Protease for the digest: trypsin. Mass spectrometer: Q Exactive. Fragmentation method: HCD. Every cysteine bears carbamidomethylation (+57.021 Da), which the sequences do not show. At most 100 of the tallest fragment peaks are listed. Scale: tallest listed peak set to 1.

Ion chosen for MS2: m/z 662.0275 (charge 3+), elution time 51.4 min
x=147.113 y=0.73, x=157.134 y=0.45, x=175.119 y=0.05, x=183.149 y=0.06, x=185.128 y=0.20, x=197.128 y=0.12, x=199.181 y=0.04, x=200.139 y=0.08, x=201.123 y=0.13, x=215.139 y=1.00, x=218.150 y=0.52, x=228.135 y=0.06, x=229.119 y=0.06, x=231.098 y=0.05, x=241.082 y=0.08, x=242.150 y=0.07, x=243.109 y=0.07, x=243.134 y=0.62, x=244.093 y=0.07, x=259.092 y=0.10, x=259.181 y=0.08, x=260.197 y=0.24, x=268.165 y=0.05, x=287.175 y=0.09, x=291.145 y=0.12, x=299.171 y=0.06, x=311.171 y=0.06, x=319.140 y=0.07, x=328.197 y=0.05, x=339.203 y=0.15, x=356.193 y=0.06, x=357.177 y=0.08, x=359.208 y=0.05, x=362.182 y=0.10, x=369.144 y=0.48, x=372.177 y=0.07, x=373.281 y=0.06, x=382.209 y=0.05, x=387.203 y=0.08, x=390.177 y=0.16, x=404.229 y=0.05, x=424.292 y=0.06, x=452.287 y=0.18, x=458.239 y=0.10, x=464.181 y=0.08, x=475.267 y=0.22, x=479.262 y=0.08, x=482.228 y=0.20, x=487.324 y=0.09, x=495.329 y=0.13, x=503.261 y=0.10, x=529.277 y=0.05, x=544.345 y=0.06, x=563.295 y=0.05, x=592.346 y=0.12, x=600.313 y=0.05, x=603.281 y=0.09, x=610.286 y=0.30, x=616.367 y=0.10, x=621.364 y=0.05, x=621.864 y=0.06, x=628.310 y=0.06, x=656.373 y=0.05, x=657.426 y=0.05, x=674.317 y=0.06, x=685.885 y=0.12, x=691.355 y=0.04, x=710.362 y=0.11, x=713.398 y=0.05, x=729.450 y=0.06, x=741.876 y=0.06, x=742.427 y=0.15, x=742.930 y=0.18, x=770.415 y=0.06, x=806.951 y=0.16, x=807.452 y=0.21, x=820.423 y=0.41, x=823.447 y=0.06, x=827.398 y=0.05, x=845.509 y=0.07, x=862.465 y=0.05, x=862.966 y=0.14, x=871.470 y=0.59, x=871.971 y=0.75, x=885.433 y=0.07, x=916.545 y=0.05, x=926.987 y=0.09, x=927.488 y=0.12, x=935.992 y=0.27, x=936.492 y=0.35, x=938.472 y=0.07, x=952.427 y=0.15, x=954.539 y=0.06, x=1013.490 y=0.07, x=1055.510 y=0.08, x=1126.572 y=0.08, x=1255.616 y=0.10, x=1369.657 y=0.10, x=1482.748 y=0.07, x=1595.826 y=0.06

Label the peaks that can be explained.
215.14 → a_2
871.97 → y_14²⁺ 13C
147.11 → y_1
243.13 → b_2
871.47 → y_14²⁺
936.49 → y_15²⁺ 13C
935.99 → y_15²⁺
260.20 → y_2
807.45 → y_13²⁺ 13C
742.93 → y_12²⁺ 13C
806.95 → y_13²⁺
742.43 → y_12²⁺
927.49 → y_15-H2O²⁺ 13C
685.89 → y_11²⁺
1255.62 → b_10
616.37 → y_5
487.32 → y_4
926.99 → y_15-H2O²⁺
357.18 → int. VEQ
372.18 → b_3
729.45 → y_6
373.28 → y_3
621.86 → y_10²⁺ 13C
628.31 → b_10²⁺
621.36 → y_10²⁺
862.47 → y_14-H2O²⁺

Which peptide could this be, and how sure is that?
* LEEEIERVEQIENLLK - confident

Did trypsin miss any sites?
The missed-cleavage count is 1, with no cut after R7.

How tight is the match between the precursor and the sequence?
m/z (calc) = 662.0248; error = +4.1 ppm.